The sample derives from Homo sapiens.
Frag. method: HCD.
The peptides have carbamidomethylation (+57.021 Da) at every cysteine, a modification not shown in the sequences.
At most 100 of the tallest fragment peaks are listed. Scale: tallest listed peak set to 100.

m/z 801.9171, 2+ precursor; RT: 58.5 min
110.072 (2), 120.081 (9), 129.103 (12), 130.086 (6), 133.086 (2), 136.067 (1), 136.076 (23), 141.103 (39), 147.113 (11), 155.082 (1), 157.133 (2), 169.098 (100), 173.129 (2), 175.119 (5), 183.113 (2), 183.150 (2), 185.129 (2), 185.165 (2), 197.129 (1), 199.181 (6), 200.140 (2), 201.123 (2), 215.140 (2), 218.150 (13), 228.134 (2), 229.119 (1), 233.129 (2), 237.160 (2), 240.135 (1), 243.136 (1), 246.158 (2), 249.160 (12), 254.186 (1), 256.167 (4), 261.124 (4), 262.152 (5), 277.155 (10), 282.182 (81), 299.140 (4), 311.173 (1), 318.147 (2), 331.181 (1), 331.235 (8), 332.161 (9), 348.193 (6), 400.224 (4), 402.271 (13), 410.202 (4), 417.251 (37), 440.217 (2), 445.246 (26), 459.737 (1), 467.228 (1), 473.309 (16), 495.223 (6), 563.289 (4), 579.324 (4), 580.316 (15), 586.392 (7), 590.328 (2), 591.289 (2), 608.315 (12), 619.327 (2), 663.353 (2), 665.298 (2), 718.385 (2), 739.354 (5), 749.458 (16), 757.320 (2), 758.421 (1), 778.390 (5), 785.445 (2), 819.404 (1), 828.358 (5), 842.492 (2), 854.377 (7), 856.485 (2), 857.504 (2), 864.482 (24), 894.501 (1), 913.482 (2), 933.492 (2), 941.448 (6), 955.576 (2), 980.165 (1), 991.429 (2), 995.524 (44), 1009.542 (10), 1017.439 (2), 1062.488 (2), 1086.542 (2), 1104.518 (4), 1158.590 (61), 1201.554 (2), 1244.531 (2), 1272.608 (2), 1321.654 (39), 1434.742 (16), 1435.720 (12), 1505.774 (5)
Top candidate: PALYYMDYLAALAK
Confidence: very high, 99%
Could also be: nothing close
Mods: none
Monoisotopic mass: 1601.8164 Da
Intensity explained: 79%
Bond coverage: 13 of 13
Protein match: Proteasome subunit beta type-2 (PSMB2, P49721)
Position in protein: 113-126
Protein's organism: Homo sapiens
Precursor neutral mass: 1601.820 Da
Order taken from the database: none
Fragment ions:
y1 147.113
y2 218.150
y3 331.235
y4 402.271
y5 473.309
y6 586.392
y7 749.458
y8 864.482
y9 995.524
y10 1158.590
y11 1321.654
y12 1434.742
y13 1505.774
b2 169.098
b3 282.182
b4 445.246
b5 608.315
b6 739.354
b7 854.377
b8 1017.439
b10 1201.554
b11 1272.608
y1-H2O 129.103
y1-NH3 130.086
y2-H2O 200.140
y2-NH3 201.123
a2 141.103
a3 254.186
a4 417.251
a5 580.316
AL-CO internal 157.133
AL internal 185.129
LY-CO internal 249.160
LAA internal 256.167
LY internal 277.155
ALY internal 348.193
LYY internal 440.217
imm. Y 136.076